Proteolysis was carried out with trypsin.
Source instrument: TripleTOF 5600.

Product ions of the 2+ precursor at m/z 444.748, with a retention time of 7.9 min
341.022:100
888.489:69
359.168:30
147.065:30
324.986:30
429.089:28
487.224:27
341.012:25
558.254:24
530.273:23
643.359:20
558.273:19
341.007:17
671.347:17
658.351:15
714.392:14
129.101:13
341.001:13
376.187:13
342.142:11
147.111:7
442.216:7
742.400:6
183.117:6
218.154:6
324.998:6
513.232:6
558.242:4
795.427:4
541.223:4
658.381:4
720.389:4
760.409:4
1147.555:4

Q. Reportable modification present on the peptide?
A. No reportable modification.

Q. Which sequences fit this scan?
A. RSDQALAK (prob. 0.99)

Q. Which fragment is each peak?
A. y_1-H2O = 129.101, y_1 = 147.111, y_2 = 218.154, b_3-NH3 = 342.142, b_3 = 359.168, b_4 = 487.224, a_5 = 530.273, b_5-NH3 = 541.223, b_5 = 558.254, a_6 = 643.359, b_6 = 671.347, y_7-H2O = 714.392, b_7 = 742.400, parent = 888.489